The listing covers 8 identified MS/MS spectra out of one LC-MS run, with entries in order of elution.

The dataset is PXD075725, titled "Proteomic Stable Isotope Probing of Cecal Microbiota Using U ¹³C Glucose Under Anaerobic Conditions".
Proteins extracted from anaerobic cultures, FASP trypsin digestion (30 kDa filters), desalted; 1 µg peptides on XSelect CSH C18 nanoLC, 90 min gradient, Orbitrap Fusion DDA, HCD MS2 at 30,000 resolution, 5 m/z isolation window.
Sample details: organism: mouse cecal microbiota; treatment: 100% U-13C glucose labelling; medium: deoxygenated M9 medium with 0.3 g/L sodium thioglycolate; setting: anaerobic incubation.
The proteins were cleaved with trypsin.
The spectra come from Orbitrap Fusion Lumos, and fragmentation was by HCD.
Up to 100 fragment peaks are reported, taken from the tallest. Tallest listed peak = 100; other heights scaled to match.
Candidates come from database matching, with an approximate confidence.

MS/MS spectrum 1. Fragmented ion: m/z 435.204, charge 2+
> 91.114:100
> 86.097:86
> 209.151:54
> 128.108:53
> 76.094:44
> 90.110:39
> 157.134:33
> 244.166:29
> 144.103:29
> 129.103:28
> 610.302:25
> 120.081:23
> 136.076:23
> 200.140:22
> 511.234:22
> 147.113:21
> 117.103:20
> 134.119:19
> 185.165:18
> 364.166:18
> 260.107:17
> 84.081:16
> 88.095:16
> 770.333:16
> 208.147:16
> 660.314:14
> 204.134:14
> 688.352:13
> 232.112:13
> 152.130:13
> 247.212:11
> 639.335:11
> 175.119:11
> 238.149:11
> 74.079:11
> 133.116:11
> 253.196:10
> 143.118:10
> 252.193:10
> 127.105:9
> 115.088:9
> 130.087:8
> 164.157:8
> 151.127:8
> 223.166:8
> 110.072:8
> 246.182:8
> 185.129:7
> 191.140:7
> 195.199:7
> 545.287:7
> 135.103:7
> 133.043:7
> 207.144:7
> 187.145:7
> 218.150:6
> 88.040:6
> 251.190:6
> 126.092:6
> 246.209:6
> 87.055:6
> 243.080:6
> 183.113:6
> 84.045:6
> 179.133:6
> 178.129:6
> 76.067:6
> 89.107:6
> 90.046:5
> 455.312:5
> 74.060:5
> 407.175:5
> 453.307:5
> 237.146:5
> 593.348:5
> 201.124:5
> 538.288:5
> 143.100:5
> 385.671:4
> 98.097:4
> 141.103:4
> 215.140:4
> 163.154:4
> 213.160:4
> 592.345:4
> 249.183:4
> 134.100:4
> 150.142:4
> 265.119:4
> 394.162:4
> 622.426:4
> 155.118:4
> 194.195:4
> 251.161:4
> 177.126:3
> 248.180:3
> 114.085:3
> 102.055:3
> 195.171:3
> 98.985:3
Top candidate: VC(cam)VFC(cam)GK, probability 90%
Formula: C37H60N10O10S2 | Theoretical neutral mass: 868.3935 Da | Intensity explained: 18% | Bonds covered: 6 of 6 | Residues the ladder does not order: none
Fragment annotation:
m/z 147.113: y1
m/z 204.134: y2
m/z 364.166: y3
m/z 511.234: y4
m/z 610.302: y5
m/z 770.333: y6
m/z 385.671: y6^2
m/z 260.107: b2
m/z 129.103: y1-H2O
m/z 130.087: y1-NH3
m/z 232.112: a2
m/z 84.081: imm(K-NH3)
m/z 120.081: imm(F)
m/z 133.043: imm(C(cam))

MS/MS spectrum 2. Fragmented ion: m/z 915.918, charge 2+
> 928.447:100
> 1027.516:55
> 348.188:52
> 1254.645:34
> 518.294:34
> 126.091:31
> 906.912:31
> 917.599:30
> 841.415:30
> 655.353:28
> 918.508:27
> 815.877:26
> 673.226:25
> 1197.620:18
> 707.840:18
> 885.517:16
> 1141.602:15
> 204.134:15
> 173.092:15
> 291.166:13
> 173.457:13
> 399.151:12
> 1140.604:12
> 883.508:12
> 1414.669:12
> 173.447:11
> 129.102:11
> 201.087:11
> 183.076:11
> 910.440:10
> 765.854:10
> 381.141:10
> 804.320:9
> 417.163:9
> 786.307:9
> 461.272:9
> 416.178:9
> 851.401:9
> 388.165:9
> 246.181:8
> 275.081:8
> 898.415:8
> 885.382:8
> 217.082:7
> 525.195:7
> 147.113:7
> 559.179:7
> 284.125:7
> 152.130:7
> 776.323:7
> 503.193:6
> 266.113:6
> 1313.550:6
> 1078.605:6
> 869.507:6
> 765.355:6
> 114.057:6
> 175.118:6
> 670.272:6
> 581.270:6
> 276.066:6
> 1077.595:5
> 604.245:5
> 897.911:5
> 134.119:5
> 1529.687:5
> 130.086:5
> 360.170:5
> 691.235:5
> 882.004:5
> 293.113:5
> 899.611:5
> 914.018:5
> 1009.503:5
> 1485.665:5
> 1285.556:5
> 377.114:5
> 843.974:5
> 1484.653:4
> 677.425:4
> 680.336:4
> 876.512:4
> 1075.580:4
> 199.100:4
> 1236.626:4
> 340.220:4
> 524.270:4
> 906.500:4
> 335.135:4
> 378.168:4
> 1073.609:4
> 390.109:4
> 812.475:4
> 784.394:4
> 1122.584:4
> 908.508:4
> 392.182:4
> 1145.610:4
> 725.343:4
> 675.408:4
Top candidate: EATDC(cam)GGLVSGEHGIGSGK, probability 99%
Formula: C73H119N23O30S | Theoretical neutral mass: 1829.8214 Da | Intensity explained: 67% | Bonds covered: 18 of 18 | Residues the ladder does not order: none
Fragment annotation:
m/z 147.113: y1
m/z 204.134: y2
m/z 291.166: y3
m/z 348.188: y4
m/z 461.272: y5
m/z 518.294: y6
m/z 655.353: y7
m/z 784.394: y8
m/z 841.415: y9
m/z 928.447: y10
m/z 1027.516: y11
m/z 1140.604: y12
m/z 1197.620: y13
m/z 1254.645: y14
m/z 1414.669: y15
m/z 707.840: y15^2
m/z 765.355: y16^2
m/z 815.877: y17^2
m/z 851.401: y18^2
m/z 201.087: b2
m/z 417.163: b4
m/z 691.235: b7
m/z 804.320: b8
m/z 1313.550: b13
m/z 129.102: y1-H2O
m/z 130.086: y1-NH3
m/z 910.440: y10-H2O
m/z 1009.503: y11-H2O
m/z 1122.584: y12-H2O
m/z 1236.626: y14-H2O
m/z 183.076: b2-H2O
m/z 284.125: b3-H2O
m/z 399.151: b4-H2O
m/z 559.179: b5-H2O
m/z 673.226: b7-H2O
m/z 786.307: b8-H2O
m/z 885.382: b9-H2O
m/z 173.092: a2
m/z 776.323: a8
m/z 1285.556: a13
m/z 906.912: precursor-H2O^2
m/z 217.082: TD internal
m/z 275.081: C(cam)GG internal
m/z 276.066: DC(cam) internal
m/z 377.114: TDC(cam) internal
m/z 388.165: C(cam)GGL internal
m/z 390.109: DC(cam)GG internal
m/z 765.854: y16^2+i
m/z 1141.602: y12+i

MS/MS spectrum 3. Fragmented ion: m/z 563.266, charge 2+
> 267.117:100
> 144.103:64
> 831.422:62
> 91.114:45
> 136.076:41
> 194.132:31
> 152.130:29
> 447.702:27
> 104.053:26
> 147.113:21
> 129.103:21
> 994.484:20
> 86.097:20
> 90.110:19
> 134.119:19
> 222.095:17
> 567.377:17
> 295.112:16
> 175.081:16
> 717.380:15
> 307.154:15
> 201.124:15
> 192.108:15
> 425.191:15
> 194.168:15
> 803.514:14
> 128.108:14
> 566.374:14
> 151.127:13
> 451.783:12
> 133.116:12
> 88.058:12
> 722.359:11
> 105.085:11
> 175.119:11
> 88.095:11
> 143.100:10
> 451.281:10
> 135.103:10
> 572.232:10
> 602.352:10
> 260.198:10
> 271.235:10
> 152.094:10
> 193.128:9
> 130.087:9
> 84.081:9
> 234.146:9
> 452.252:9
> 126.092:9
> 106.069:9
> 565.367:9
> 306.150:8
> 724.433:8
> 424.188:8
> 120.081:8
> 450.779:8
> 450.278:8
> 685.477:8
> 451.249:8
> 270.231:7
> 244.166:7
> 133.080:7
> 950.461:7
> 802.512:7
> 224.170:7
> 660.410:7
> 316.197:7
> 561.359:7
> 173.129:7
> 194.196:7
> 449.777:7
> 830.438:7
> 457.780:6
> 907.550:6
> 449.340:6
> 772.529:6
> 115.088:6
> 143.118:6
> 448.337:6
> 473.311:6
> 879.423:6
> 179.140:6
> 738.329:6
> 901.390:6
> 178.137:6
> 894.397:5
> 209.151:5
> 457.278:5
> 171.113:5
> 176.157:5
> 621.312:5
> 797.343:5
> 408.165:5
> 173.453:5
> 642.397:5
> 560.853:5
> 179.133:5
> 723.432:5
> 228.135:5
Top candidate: MYNDENVIK, probability 99%
Formula: C48H76N12O17S | Theoretical neutral mass: 1124.5172 Da | Intensity explained: 30% | Bonds covered: 7 of 8 | Residues the ladder does not order: N6-V7
Fragment annotation:
m/z 147.113: y1
m/z 260.198: y2
m/z 473.311: y4
m/z 602.352: y5
m/z 717.380: y6
m/z 831.422: y7
m/z 994.484: y8
m/z 295.112: b2
m/z 129.103: y1-H2O
m/z 130.087: y1-NH3
m/z 267.117: a2
m/z 84.081: imm(K-NH3)
m/z 86.097: imm(L/I)
m/z 104.053: imm(M)
m/z 136.076: imm(Y)

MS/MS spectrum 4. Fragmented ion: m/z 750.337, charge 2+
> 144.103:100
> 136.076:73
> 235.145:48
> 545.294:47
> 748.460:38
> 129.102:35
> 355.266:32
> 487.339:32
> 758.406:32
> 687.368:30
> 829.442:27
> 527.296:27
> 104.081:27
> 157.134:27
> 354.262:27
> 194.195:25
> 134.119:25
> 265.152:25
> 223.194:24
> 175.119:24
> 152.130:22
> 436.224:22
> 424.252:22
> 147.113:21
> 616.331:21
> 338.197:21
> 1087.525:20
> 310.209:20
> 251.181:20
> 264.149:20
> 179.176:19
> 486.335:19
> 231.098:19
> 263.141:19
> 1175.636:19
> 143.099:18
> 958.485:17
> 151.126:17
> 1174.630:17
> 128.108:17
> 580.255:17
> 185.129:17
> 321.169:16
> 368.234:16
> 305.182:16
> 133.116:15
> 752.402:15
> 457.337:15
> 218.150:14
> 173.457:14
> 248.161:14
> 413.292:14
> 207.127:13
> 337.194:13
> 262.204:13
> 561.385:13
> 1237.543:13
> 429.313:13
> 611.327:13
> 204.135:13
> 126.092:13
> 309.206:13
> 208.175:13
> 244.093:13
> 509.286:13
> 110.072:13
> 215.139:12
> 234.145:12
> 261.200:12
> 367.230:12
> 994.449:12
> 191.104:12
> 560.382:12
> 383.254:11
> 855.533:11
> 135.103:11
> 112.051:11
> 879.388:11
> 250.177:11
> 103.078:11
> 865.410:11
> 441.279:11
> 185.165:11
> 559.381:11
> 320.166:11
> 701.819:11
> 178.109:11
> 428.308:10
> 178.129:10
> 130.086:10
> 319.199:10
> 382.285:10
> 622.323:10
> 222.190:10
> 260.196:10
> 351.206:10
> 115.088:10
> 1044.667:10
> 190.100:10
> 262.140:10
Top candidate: VYNEEENSVMTGK, probability 90%
Formula: C62H98N16O25S | Theoretical neutral mass: 1498.6610 Da | Intensity explained: 16% | Bonds covered: 8 of 12 | Residues the ladder does not order: V1-Y2, N3-E4, E6-N7, S8-V9
Fragment annotation:
m/z 147.113: y1
m/z 204.135: y2
m/z 305.182: y3
m/z 436.224: y4
m/z 622.323: y6
m/z 865.410: y8
m/z 994.449: y9
m/z 1237.543: y11
m/z 263.141: b2
m/z 129.102: y1-H2O
m/z 130.086: y1-NH3
m/z 235.145: a2
m/z 136.076: imm(Y)

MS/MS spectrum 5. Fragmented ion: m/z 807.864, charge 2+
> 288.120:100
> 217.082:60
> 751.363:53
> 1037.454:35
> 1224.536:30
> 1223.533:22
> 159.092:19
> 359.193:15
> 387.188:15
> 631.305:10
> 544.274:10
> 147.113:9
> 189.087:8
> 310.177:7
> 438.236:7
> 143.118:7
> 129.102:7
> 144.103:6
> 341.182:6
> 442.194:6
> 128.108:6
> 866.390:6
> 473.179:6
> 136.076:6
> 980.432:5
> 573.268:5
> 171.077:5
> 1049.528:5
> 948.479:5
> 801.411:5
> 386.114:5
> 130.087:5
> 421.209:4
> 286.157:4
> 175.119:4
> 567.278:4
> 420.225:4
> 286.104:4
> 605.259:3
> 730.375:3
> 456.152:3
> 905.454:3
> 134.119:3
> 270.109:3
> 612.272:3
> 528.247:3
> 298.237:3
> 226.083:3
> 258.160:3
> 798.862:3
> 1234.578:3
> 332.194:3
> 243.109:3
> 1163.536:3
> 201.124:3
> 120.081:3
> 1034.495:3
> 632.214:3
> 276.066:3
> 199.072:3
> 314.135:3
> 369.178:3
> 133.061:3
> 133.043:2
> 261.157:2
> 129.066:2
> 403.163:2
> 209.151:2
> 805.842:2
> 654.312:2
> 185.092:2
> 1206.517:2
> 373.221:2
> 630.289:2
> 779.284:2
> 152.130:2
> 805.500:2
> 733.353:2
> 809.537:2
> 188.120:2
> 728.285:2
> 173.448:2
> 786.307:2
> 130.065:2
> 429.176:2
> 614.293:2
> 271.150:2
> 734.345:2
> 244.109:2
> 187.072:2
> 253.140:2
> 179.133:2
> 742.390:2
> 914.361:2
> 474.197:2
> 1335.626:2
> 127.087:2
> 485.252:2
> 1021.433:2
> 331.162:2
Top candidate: QNC(cam)YTFAVSPDANK, probability 90%
Formula: C69H103N19O24S | Theoretical neutral mass: 1613.7144 Da | Intensity explained: 13% | Bonds covered: 10 of 13 | Residues the ladder does not order: Q1-N2, C3-Y4, P10-D11
Fragment annotation:
m/z 147.113: y1
m/z 261.157: y2
m/z 332.194: y3
m/z 544.274: y5
m/z 631.305: y6
m/z 730.375: y7
m/z 801.411: y8
m/z 948.479: y9
m/z 1049.528: y10
m/z 243.109: b2
m/z 129.102: y1-H2O
m/z 130.087: y1-NH3
m/z 226.083: b2-NH3
m/z 386.114: b3-NH3
m/z 798.862: precursor-H2O^2
m/z 120.081: imm(F)
m/z 133.043: imm(C(cam))
m/z 136.076: imm(Y)

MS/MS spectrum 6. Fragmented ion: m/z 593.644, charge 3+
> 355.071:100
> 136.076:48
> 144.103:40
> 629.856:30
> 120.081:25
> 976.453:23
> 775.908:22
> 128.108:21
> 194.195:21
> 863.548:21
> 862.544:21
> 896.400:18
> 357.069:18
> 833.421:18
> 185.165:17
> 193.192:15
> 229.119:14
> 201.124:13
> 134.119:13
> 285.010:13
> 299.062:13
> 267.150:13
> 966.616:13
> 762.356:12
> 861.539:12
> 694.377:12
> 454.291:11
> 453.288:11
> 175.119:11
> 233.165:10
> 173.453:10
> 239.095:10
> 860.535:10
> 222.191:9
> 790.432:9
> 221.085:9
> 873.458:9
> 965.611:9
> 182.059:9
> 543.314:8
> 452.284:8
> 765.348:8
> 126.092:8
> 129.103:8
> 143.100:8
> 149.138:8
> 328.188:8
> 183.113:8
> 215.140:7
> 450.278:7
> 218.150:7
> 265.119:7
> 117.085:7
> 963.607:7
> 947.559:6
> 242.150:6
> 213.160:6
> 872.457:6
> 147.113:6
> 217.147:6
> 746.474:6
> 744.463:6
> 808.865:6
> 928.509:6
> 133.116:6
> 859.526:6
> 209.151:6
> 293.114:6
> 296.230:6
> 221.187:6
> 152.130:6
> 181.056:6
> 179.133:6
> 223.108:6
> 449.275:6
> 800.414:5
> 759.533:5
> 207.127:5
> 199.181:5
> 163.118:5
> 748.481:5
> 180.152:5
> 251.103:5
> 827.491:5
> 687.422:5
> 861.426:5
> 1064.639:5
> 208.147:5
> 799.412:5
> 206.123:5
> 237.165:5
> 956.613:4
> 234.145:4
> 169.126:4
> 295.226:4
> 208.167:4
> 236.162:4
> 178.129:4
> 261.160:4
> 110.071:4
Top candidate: LDYEGGQLIHHDILR, probability 90%
Formula: C79H123N23O24 | Theoretical neutral mass: 1777.9111 Da | Intensity explained: 17% | Bonds covered: 6 of 14 | Residues the ladder does not order: G5-I9, H10-L14
Fragment annotation:
m/z 175.119: y1
m/z 790.432: y6
m/z 629.856: y11^2
m/z 694.377: y12^2
m/z 775.908: y13^2
m/z 833.421: y14^2
m/z 229.119: b2
m/z 201.124: a2
m/z 110.071: imm(H)
m/z 136.076: imm(Y)

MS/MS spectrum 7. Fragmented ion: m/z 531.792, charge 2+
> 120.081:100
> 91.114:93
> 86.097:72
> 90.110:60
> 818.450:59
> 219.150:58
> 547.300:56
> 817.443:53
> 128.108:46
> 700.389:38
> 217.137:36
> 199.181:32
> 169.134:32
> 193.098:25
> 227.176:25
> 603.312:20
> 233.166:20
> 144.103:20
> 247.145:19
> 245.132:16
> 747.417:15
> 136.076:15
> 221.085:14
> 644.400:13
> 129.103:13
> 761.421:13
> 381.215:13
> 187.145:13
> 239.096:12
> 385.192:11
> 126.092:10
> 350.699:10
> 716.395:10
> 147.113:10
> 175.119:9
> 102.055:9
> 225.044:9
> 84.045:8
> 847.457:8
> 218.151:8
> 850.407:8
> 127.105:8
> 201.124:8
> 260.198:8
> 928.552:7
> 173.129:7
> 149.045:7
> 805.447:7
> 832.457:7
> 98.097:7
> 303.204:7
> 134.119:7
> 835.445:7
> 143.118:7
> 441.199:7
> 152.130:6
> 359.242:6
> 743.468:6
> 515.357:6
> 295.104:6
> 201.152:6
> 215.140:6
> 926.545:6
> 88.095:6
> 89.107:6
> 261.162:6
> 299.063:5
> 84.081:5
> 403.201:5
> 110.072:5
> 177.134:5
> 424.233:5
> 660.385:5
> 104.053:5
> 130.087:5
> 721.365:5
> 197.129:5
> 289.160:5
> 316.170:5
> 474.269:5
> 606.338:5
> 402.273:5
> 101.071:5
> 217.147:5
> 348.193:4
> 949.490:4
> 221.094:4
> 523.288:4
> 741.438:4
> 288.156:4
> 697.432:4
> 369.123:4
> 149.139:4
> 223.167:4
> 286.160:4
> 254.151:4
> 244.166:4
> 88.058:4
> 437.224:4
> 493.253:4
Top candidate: LMASIPFAGR, probability 99%
Formula: C48H79N13O12S | Theoretical neutral mass: 1061.5692 Da | Intensity explained: 28% | Bonds covered: 6 of 9 | Residues the ladder does not order: P6-G9
Fragment annotation:
m/z 175.119: y1
m/z 547.300: y5
m/z 660.385: y6
m/z 747.417: y7
m/z 818.450: y8
m/z 949.490: y9
m/z 245.132: b2
m/z 316.170: b3
m/z 403.201: b4
m/z 385.192: b4-H2O
m/z 217.137: a2
m/z 86.097: imm(L/I)
m/z 104.053: imm(M)
m/z 120.081: imm(F)

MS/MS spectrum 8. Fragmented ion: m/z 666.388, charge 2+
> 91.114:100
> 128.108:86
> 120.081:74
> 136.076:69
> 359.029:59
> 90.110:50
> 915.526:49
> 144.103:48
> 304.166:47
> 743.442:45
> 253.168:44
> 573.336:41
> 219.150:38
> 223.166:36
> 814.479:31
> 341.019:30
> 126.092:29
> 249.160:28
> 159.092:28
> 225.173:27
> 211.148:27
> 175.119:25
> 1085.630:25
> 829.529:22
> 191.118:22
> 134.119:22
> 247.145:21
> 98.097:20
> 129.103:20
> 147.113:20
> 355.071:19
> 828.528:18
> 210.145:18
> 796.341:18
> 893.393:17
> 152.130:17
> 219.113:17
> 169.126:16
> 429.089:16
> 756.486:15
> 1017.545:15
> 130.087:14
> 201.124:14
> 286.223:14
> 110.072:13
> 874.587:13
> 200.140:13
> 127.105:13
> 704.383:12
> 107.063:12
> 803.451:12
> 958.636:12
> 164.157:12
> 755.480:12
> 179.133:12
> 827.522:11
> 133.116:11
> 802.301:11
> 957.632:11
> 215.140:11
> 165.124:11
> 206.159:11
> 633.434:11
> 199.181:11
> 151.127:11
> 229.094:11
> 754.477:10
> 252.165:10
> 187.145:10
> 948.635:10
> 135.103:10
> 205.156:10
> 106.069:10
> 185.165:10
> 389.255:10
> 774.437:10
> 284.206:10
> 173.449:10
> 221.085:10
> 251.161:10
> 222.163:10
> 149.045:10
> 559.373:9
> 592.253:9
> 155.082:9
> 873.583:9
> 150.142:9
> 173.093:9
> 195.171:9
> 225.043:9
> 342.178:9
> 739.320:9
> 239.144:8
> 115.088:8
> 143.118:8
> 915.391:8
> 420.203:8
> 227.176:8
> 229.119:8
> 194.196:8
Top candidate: VFGLTAGLPSTLR, probability 99%
Formula: C61H102N16O17 | Theoretical neutral mass: 1330.7609 Da | Intensity explained: 20% | Bonds covered: 8 of 12 | Residues the ladder does not order: V1-F2, G7-L8, P9-S10, T11-L12
Fragment annotation:
m/z 175.119: y1
m/z 389.255: y3
m/z 573.336: y5
m/z 743.442: y7
m/z 814.479: y8
m/z 915.526: y9
m/z 1085.630: y11
m/z 247.145: b2
m/z 304.166: b3
m/z 219.150: a2
m/z 120.081: imm(F)